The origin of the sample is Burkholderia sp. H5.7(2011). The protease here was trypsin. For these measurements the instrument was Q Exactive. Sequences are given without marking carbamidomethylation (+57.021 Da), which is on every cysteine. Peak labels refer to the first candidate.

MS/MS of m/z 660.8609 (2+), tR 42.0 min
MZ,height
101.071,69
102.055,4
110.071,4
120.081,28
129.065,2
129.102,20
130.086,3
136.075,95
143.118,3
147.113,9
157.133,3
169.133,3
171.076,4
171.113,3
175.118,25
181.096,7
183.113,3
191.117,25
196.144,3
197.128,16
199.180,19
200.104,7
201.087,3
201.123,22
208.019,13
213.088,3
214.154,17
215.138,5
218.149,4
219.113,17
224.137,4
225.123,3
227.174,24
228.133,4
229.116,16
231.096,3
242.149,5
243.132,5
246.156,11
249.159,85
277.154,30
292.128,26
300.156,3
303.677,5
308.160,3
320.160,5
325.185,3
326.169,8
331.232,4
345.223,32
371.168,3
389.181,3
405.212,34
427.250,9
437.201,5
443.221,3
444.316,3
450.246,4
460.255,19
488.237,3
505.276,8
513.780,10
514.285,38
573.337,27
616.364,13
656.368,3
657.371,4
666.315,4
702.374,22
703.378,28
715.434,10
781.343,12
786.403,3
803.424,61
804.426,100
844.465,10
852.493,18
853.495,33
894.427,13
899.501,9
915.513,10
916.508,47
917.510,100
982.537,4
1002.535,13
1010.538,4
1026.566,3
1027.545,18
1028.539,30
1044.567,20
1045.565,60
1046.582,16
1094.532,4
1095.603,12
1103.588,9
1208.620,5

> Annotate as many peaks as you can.
immonium Q (101.071); immonium E (102.055); immonium Y (136.075); y1 (175.118); y2 (246.156); a2 (249.159); b2 (277.154); y3 (345.223); b3 (405.212); y4-NH3 (443.221); y8-NH3^2+ (450.246); y4 (460.255); y9-H2O^2+ (513.780); y5 (573.337); y6 (702.374); y7-NH3 (786.403); y7 (803.424); y8 (916.508); y9-NH3 (1027.545); y9 (1044.567)

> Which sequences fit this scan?
LYQLTELDVAR, probability 0.99

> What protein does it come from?
Transcription elongation factor GreAB (WT26_30330, A0A1B4Q1N3, Burkholderia cepacia), residues 5 to 15; the same sequence is also encoded elsewhere (other genes: 13).

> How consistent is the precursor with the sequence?
Theory gives m/z 660.8615; the error is then -1.0 ppm.

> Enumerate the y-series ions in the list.
y1, y2, y3, y4, y5, y6, y7, y8 and y9.

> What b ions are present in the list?
b2 and b3.